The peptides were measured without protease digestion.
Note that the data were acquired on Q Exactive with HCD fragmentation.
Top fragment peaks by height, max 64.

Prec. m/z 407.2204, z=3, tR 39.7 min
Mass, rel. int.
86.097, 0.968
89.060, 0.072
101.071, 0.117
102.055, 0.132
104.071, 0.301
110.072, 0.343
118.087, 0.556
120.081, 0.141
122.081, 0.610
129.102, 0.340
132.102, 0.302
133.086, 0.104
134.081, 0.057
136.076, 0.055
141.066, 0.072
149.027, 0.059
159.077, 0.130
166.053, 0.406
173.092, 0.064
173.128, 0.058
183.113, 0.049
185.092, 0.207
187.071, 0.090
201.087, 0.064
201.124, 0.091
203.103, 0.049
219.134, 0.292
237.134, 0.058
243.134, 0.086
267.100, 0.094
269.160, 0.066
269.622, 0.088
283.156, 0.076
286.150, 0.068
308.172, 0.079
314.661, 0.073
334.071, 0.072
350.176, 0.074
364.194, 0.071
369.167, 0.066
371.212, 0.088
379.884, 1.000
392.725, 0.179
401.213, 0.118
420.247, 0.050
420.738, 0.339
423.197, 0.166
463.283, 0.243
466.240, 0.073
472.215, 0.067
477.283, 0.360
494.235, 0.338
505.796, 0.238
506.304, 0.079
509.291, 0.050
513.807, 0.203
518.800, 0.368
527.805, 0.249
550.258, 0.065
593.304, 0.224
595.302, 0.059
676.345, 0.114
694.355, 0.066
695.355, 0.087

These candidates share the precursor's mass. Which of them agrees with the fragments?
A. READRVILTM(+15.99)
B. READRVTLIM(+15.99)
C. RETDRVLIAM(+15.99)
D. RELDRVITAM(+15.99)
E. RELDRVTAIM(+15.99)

A = READRVILTM(+15.99).

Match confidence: near certain, 99%
Peak annotations: imm. L/I (86.097); imm. E (102.055); y1 (166.053); y2-CH4SO (203.103); y2 (267.100); b2 (286.150); b5++ (314.661); b6++ (364.194); precursor-H2O+++ (401.213); b7++ (420.738); b4 (472.215); b8++ (477.283); b9-H2O++ (518.800); b9++ (527.805)